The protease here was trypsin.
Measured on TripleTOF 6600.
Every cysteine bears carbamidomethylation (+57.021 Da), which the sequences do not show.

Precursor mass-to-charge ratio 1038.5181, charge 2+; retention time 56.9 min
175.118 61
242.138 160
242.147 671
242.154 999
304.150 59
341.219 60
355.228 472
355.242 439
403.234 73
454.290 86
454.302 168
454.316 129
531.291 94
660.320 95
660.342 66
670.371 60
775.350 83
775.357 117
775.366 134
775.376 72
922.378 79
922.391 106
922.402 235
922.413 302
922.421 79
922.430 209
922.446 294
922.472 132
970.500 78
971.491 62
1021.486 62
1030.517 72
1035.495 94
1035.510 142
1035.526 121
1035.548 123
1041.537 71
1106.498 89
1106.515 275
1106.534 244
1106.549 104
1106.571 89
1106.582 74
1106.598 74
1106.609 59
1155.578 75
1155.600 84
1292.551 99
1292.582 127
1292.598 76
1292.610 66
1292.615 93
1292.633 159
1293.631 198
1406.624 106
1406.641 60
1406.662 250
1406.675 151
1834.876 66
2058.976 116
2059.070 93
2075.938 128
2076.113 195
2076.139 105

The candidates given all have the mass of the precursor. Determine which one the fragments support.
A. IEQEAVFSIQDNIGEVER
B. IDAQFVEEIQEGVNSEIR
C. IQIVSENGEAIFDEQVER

IQIVSENGEAIFDEQVER, candidate C.

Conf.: almost certain, 99%
Ions assigned: y1 175.118 | y3 403.234 | y4 531.291 | y5 660.342 | y6 775.357 | y7 922.430 | y8 1035.510 | y9 1106.549 | y11 1292.610 | y12 1406.662 | y16 1834.876 | b2 242.147 | b3 355.228 | b4 454.302 | b6 670.371 | b9 970.500 | b10 1041.537 | internal QIV 341.219